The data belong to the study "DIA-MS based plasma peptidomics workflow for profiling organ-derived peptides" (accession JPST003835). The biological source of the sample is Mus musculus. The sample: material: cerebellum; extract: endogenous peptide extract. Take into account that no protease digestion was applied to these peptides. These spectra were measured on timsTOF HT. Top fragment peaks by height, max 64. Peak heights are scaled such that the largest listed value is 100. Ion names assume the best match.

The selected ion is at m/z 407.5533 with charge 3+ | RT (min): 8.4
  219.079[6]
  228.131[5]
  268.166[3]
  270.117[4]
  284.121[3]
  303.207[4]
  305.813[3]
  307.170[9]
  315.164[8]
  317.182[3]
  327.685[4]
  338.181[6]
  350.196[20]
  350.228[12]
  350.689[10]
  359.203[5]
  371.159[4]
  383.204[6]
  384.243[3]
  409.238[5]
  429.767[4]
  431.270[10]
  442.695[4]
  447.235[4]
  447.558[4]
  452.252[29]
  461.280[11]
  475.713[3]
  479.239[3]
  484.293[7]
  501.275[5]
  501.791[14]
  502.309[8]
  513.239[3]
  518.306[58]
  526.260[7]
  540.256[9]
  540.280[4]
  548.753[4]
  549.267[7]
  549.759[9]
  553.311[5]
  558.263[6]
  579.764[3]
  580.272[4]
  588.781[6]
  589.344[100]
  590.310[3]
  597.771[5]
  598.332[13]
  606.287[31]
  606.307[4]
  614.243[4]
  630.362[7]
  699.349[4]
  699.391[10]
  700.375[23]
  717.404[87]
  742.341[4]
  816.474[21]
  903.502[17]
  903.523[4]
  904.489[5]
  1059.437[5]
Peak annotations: 219.079 -> b2+ | 350.196 -> y7-H2O++ | 350.689 -> y7-NH3++ | 359.203 -> y7++ | 452.252 -> y9++ | 461.280 -> y4+ | 501.275 -> y5-NH3+ | 501.791 -> y10++ | 518.306 -> y5+ | 589.344 -> y6+ | 699.391 -> y7-H2O+ | 700.375 -> y7-NH3+ | 717.404 -> y7+ | 742.341 -> b8-H2O+ | 816.474 -> y8+ | 903.502 -> y9+
Best candidate: SMVSVQAGAKRS (99%)
Calculated mass: 1219.6343 Da
Precursor error: +3.1 ppm
Bonds covered: 7 of 11
Protein match: ATP-dependent translocase ABCB1 (Abcb1a, P21447)
Position in protein: 1265-1276
Observed mass: 1219.638 Da
Order taken from the database: S1-M2, A9-S12